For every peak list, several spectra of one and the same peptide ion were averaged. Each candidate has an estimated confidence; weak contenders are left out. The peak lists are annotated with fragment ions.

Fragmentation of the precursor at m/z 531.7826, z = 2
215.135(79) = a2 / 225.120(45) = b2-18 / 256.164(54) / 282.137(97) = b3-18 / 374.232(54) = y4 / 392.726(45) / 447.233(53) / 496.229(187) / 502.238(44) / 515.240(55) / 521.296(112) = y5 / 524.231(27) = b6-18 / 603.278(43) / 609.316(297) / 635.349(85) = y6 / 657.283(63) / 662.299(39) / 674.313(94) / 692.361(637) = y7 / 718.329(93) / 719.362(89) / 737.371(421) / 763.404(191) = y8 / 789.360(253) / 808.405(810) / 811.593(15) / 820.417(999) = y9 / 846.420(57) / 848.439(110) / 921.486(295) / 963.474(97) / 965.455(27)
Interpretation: EIGAGNFGVAK
Confidence: 99%
Elemental formula: C47H75N13O15

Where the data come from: Taxonomy: Zea mays. Fragmentation mode: CID.